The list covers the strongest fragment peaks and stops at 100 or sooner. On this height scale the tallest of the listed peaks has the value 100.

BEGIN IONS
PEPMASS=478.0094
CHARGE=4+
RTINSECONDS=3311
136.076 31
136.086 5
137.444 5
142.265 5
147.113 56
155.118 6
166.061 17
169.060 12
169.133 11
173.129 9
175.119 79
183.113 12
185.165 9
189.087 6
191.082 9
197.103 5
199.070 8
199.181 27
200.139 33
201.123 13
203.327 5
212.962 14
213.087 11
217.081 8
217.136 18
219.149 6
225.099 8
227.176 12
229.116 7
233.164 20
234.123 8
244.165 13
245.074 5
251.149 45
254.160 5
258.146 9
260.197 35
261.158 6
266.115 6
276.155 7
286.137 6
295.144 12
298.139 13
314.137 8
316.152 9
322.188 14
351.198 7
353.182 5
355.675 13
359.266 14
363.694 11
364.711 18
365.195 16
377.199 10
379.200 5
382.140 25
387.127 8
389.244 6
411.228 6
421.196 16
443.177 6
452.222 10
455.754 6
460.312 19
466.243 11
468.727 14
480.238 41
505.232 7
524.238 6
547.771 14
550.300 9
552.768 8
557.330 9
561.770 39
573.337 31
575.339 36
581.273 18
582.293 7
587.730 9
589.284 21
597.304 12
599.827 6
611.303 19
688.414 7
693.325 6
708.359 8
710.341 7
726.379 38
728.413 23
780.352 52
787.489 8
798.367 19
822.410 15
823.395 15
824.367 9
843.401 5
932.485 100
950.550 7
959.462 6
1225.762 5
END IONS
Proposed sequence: IHNSELQHYVLDTVLK
Reliability: very strong
PTMs: none
Elemental formula: C86H137N23O26
Monoisotopic mass: 1908.0105 Da
Mass error: -1.1 ppm
Backbone bonds with an ion: 13 of 15
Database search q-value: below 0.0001
Residues whose order the peaks leave open: I1-H2, L6-Q7
Matched peaks: y1 147.113, b2 251.149, b8²⁺ 480.238, b9²⁺ 561.770, y5 575.339, y2 260.197, imm Y 136.076, b10²⁺ 611.303, y4 460.312, b5 581.273, b3 365.195, b7 822.410, y3 359.266, int(DTV-H2O) 298.139, b4 452.222, int(DTV) 316.152, y5-H2O 557.330, b9-H2O²⁺ 552.768, y7 787.489, y8 950.550, y6 688.414, y10-NH3²⁺ 599.827, b8 959.462

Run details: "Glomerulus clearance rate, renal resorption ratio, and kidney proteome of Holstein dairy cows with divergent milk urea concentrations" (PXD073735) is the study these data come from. Sampled organism(s): Bos taurus. Conditions of this sample: strain: German Holstein; material: kidney cortex and medulla; medium: total mixed ration, 15% crude protein. Enzyme: trypsin. Instrument | Q Exactive HF.